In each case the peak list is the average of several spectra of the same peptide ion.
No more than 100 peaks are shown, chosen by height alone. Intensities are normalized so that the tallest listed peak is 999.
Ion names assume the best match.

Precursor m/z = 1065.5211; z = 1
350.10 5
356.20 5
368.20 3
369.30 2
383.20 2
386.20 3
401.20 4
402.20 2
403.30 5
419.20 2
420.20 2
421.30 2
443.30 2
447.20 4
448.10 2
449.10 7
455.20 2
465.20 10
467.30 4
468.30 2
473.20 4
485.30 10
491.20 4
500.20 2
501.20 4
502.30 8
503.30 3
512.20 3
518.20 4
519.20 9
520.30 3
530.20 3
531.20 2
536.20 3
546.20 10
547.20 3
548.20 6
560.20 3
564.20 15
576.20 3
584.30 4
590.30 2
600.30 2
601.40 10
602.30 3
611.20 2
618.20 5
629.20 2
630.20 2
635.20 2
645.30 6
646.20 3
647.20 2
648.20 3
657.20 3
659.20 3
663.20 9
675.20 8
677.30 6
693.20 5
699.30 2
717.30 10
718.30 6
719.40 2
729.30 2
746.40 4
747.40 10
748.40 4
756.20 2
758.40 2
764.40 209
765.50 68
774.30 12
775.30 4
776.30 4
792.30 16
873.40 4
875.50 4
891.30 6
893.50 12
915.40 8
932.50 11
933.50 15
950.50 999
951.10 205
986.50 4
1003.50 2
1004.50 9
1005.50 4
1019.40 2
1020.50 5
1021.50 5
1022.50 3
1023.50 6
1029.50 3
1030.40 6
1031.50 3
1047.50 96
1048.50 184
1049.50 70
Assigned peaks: [(764.40, "y6"), (950.50, "y8 +GE"), (1047.50, "p-H2O"), (1048.50, "p-NH3"), (765.50, "y6 isotope")]
Candidate peptides: {"DGEYVVEVR": "high"}
Modified residues: none
Monoisotopic mass: 1064.5138 Da
Organism: Rattus norvegicus

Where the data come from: The sample is from Rattus norvegicus. Spectra were acquired by CID fragmentation. Fragment m/z values are accurate only to about 0.5.